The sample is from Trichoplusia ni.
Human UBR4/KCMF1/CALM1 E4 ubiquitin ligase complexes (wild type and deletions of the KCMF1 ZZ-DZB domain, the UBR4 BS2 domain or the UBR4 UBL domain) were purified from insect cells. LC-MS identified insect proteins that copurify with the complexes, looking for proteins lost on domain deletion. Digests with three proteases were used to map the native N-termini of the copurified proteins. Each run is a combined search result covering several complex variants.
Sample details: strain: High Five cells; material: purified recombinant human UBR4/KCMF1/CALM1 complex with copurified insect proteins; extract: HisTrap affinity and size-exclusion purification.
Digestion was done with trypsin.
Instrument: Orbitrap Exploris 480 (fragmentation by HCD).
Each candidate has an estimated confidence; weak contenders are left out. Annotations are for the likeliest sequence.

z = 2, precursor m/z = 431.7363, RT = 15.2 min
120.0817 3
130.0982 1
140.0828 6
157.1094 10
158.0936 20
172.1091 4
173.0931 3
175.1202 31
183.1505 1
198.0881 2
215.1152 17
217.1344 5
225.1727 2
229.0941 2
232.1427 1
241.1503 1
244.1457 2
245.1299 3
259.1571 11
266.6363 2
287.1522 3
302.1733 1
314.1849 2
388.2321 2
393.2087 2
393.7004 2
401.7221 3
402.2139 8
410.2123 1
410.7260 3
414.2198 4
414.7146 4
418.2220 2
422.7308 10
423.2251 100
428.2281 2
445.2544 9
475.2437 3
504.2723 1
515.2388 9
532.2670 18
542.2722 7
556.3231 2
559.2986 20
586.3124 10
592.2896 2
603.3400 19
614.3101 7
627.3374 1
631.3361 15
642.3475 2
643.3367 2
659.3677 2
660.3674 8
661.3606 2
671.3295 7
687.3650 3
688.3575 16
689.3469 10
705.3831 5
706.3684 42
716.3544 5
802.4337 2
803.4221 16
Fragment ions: 423.2251: precursor-NH3++ | 706.3684: y7+ | 175.1202: y1+ | 158.0936: y1-NH3+ | 559.2986: y6+ | 603.3400: a6+ | 532.2670: b5+ | 215.1152: y2-NH3+ | 688.3575: b7+ | 631.3361: b6+ | 157.1094: y1-H2O+ | 689.3469: y7-NH3+ | 422.7308: precursor-H2O++ | 515.2388: b5-NH3+ | 445.2544: y5+ | 614.3101: b6-NH3+ | 671.3295: b7-NH3+ | 542.2722: y6-NH3+ | 287.1522: b2-NH3+ | 475.2437: b4+ | 120.0817: imm F | 418.2220: b3+ | 266.6363: b5++ | 314.1849: y3-NH3+ | 428.2281: y5-NH3+ | 229.0941: int NGG | 388.2321: y4+ | 504.2723: a5+ | 232.1427: y2+
Peptide: RFNGGVGR
P(correct): 99%
Other possibilities: none in contention
Modifications: none
Molecular formula: C36H59N15O10
Error: +1.3 ppm
Intensity explained: 75%
Bonds covered: 7 of 7
Source protein: Large ribosomal subunit protein uL22 (LOC113503318, A0A7E5WJV7)
Species: Trichoplusia ni
Order taken from the database: none